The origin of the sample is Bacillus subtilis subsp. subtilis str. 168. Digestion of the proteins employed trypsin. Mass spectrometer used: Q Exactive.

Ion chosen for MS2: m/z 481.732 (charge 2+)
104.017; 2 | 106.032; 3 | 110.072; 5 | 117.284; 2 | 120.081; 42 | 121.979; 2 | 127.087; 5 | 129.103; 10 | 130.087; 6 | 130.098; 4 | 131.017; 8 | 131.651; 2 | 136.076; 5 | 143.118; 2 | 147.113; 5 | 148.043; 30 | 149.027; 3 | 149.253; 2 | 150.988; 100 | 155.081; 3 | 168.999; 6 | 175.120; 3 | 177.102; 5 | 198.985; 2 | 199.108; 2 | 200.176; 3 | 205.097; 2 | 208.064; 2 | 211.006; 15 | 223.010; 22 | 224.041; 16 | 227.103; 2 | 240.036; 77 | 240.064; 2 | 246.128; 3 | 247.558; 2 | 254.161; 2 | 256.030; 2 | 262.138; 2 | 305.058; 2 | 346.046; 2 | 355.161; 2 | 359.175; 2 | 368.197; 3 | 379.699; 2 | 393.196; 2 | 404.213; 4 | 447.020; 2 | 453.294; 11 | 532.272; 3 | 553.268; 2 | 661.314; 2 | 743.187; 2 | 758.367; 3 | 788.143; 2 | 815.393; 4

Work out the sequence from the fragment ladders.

The precursor's neutral mass is 961.449 Da, given m/z 481.732 and charge 2+.

y-ion ladder, read starting at the C-terminus, from H2O plus a proton (19.018):
y1 147.113: +128.095 = K
y2 262.138: +115.025 = D
y4 404.213: +142.075 = tentatively A + A
y5 532.272: +128.059 = Q
y6 661.314: +129.042 = E
y7 758.367: +97.053 = P
y8 815.393: +57.026 = G
Going from the last y ion to the whole peptide (MH+): 147.06 = F

Partial sequence: FGPEQ(142.075 Da)DK.

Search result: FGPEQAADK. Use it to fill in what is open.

142.075: AA, 142.074 by calculation
Its calculated mass is 961.451 Da, and the precursor gives 961.449.

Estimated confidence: 0.99
Interpreted peaks:
- imm. F, 120.081
- y1-H2O+, 129.103
- y1-NH3+, 130.087
- y1+, 147.113
- a2+, 177.102
- b2+, 205.097
- y2+, 262.138
- y4+, 404.213
- y5+, 532.272
- y6+, 661.314
- y7+, 758.367
- y8+, 815.393